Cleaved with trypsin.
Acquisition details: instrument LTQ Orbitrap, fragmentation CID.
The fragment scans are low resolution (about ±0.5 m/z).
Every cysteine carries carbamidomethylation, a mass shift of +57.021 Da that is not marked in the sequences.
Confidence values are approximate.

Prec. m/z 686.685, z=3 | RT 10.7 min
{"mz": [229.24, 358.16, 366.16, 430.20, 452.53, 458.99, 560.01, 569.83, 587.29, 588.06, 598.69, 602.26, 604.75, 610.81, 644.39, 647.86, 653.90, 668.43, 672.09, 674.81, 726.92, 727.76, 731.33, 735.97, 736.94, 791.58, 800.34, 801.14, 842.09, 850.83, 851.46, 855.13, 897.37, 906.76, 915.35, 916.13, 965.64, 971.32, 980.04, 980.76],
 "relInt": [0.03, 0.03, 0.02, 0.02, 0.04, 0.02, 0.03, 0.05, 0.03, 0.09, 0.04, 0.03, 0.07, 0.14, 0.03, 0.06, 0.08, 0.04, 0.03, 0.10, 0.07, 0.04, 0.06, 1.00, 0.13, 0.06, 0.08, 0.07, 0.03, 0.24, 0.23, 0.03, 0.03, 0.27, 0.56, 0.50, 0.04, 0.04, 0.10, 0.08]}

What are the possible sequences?
VEETEPGIKGDTASGGSKPAK - 99%

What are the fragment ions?
229.24 -> b2; 358.16 -> b3; 366.16 -> y8 2+; 587.29 -> y6; 588.06 -> b5; 602.26 -> y13 2+; 610.81 -> y19 3+; 644.39 -> y7; 653.90 -> y20 3+; 731.33 -> y8; 735.97 -> y16 2+; 800.34 -> y17 2+; 850.83 -> y18 2+; 906.76 -> y19-H2O 2+ or y19-NH3 2+; 915.35 -> y19 2+; 980.04 -> y20 2+